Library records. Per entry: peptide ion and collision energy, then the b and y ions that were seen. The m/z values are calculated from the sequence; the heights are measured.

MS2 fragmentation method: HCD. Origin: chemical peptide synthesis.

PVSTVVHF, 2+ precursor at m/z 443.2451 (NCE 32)
303.145[100] <y2>; 689.362[36] <y6>;
166.086[23] <y1>; 197.128[21] <b2>;
402.214[17] <y3>; 788.430[15] <y7>;
484.277[9] <b5>; 284.160[7] <b3>;
501.282[5] <y4>; 385.208[4] <b4>;
583.345[4] <b6>; 360.706[3] <b7 2+>;
602.330[3] <y5>

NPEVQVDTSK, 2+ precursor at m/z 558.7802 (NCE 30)
501.759[100] <y9 2+>; 776.415[49] <y7>;
677.346[40] <y6>; 549.288[39] <y5>;
212.103[29] <b2>; 905.457[26] <y8>;
450.219[21] <y4>; 341.146[19] <b3>;
335.193[17] <y3>; 147.113[7] <y1>

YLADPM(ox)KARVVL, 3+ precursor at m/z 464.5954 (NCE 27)
465.284[100] <y8 2+>; 558.316[46] <y10 2+>;
614.858[24] <y11 2+>; 277.155[21] <b2>;
522.797[6] <y9 2+>; 132.102[5] <y1>;
463.219[5] <b4>; 557.377[4] <y5>;
685.472[4] <y6>; 231.170[2] <y2>;
348.192[2] <b3>; 416.757[2] <y7 2+>;
929.560[2] <y8>; 486.340[1] <y4>

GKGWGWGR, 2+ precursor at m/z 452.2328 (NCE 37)
718.342[100] <y6>; 475.241[39] <y4>;
661.320[21] <y5>; 186.124[20] <b2>;
175.119[10] <y1>; 215.116[9] <b4 2+>;
232.140[6] <y2>; 418.220[6] <y3>;
243.145[4] <b3>; 423.722[3] <y7 2+>;
429.224[2] <b4>

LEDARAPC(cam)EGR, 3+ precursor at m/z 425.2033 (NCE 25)
516.238[100] <y9 2+>; 580.759[70] <y10 2+>;
458.725[29] <y8 2+>; 243.134[9] <b2>;
232.140[3] <y2>; 423.206[2] <y7 2+>;
618.266[2] <y5>; 309.637[1] <y5 2+>;
689.304[1] <y6>

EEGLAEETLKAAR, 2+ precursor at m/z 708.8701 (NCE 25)
988.542[100] <y9>; 579.828[90] <y11 2+>;
917.505[67] <y8>; 316.114[33] <b3>;
788.462[33] <y7>; 317.193[24] <y3>;
494.775[24] <y9 2+>; 659.420[24] <y6>;
1158.648[20] <y11>; 445.288[18] <y4>;
551.317[18] <y10 2+>; 429.198[14] <b4>;
500.235[14] <b5>; 644.349[14] <y12 2+>;
175.119[12] <y1>; 246.156[12] <y2>;
259.092[12] <b2>; 629.278[12] <b6>;
558.372[6] <y5>; 758.320[4] <b7>;
859.368[4] <b8>; 1101.626[4] <y10>;
1171.584[4] <b11>; 1242.621[4] <b12>;
459.256[2] <y8 2+>

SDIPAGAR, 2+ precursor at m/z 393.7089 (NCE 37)
471.267[100] <y5>; 374.215[39] <y4>;
175.119[23] <y1>; 236.137[19] <y5 2+>;
303.178[16] <y3>; 203.066[15] <b2>;
584.352[5] <y6>

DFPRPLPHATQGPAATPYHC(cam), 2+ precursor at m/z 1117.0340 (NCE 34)
316.107[100] <y2>; 576.224[64] <y4>;
1059.521[20] <y19 2+>; 1657.844[16] <b16>;
743.383[14] <b14 2+>; 677.271[13] <y5>;
726.393[13] <b6>; 516.257[12] <b4>;
479.171[11] <y3>; 659.339[11] <b12 2+>;
778.902[11] <b15 2+>; 1556.797[10] <b15>;
179.048[9] <y1>; 960.505[9] <b8>;
1031.542[9] <b9>; 1028.013[8] <b19 2+>;
1260.648[8] <b11>; 1317.670[8] <b12>;
829.426[7] <b16 2+>; 973.420[7] <y9>;
1507.675[6] <y14>; 1917.961[6] <b18>;
985.986[5] <y18 2+>; 1485.760[5] <b14>;
707.865[4] <b13 2+>; 916.398[4] <y8>;
1132.590[4] <b10>; 630.828[3] <b11 2+>;
748.308[3] <y6>; 877.952[3] <b17 2+>;
959.484[3] <b18 2+>; 1202.526[3] <y11>;
1273.563[3] <y12>; 566.799[2] <b10 2+>

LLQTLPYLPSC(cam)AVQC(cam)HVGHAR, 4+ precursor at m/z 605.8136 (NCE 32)
739.841[100] <y13 2+>; 493.563[51] <y13 3+>;
691.314[44] <y12 2+>; 440.236[24] <y4>;
647.798[24] <y11 2+>; 964.453[18] <y8>;
567.783[17] <y10 2+>; 836.394[16] <y7>;
569.366[13] <b5>; 829.482[10] <b7>;
676.364[9] <y6>; 1063.521[9] <y9>;
175.119[8] <y1>; 227.175[8] <b2>;
666.419[8] <b6>; 456.282[7] <b4>;
532.264[4] <y9 2+>; 539.305[4] <y5>;
246.156[3] <y2>; 355.234[3] <b3>;
383.215[3] <y3>; 617.963[3] <y16 3+>;
1134.558[3] <y10>

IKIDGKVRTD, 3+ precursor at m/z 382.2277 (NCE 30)
516.296[100] <y9 2+>; 338.193[64] <y6 2+>;
790.405[61] <y7>; 490.262[59] <y4>;
452.248[48] <y8 2+>; 675.378[41] <y6>;
395.706[32] <y7 2+>; 391.194[17] <y3>;
903.489[17] <y8>; 242.186[10] <b2>;
134.045[7] <y1>; 470.297[6] <b4>;
309.682[3] <y5 2+>

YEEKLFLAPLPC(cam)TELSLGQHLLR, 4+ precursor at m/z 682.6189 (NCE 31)
762.404[100] <y13 2+>; 508.605[58] <y13 3+>;
994.524[24] <b8>; 923.542[20] <y8>;
723.426[19] <y6>; 713.877[12] <y12 2+>;
867.472[10] <y15 2+>; 538.346[9] <y4>;
633.862[9] <y11 2+>; 546.292[8] <b9 2+>;
1036.626[8] <y9>; 1266.716[8] <y11>;
175.119[7] <y1>; 293.113[7] <b2>;
836.510[7] <y7>; 810.403[6] <b6>;
288.203[5] <y2>; 401.287[5] <y3>;
497.766[5] <b8 2+>; 818.946[5] <y14 2+>;
1165.669[5] <y10>; 1204.661[5] <b10>;
578.650[4] <y15 3+>; 666.405[4] <y5>;
462.275[3] <y8 2+>; 518.817[3] <y9 2+>;
663.335[3] <b5>; 269.677[2] <y4 2+>;
362.217[2] <y6 2+>; 422.156[2] <b3>;
550.251[2] <b4>; 583.338[2] <y10 2+>;
902.991[2] <y16 2+>; 1426.747[2] <y12>;
1523.800[2] <y13>; 418.759[1] <y7 2+>;
476.254[1] <y12 3+>; 602.329[1] <y16 3+>

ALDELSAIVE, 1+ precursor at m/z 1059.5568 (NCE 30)
700.351[100] <b7>; 429.198[87] <b4>;
629.314[52] <b6>; 542.282[47] <b5>;
300.155[38] <b3>; 813.435[26] <b8>;
247.129[19] <y2>; 185.128[14] <b2>

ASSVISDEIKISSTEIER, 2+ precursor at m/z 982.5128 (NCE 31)
821.400[100] <y7>; 1062.579[79] <y9>;
934.484[77] <y8>; 345.177[56] <b4>;
1506.765[53] <y13>; 1175.663[35] <y10>;
175.119[27] <y1>; 734.368[21] <y6>;
753.886[21] <y13 2+>; 810.428[21] <y14 2+>;
1304.706[21] <y11>; 1143.626[20] <b11>;
1419.733[20] <y12>; 458.261[19] <b5>;
903.478[17] <y16 2+>; 417.246[16] <y3>;
789.362[16] <b8>; 1619.849[13] <y14>;
546.288[7] <y4>; 660.320[7] <b7>;
246.108[5] <b3>; 710.370[5] <y12 2+>;
647.336[4] <y5>; 159.076[3] <b2>

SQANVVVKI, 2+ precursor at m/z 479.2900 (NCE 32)
216.098[100] <b2>; 260.197[84] <y2>;
742.482[71] <y7>; 359.265[35] <y3>;
458.334[25] <y4>; 671.445[19] <y6>;
500.246[14] <b5>; 287.135[13] <b3>;
132.102[10] <y1>; 401.178[9] <b4>;
557.402[8] <y5>; 599.315[6] <b6>;
698.383[2] <b7>